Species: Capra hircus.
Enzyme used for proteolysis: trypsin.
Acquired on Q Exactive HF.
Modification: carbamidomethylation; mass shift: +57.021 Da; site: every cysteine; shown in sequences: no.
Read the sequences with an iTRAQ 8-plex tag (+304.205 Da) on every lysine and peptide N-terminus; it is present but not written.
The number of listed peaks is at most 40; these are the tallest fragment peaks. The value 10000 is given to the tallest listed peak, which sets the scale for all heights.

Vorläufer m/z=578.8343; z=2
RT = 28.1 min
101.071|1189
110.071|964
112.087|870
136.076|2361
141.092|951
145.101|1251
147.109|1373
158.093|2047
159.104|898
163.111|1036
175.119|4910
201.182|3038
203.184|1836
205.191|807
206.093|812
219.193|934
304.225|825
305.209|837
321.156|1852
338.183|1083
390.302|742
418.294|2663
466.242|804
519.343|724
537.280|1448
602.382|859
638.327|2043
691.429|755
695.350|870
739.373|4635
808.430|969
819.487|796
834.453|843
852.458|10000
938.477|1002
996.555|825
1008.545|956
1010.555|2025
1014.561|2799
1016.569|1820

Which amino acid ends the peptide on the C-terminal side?
It is arginine (R).

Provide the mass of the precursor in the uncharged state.
The value is 1155.654 Da, the product of (m/z − 1.00728) and 2.

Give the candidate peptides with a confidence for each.
LTTAQYR (confidence 99%)

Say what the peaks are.
101.07 → immonium Q
112.09 → immonium R-NH3
136.08 → immonium Y
158.09 → y1-NH3
175.12 → y1
321.16 → y2-NH3
338.18 → y2
390.30 → a1
418.29 → b1
466.24 → y3
519.34 → b2
537.28 → y4
602.38 → b3-H2O
638.33 → y5
691.43 → b4
739.37 → y6
819.49 → b5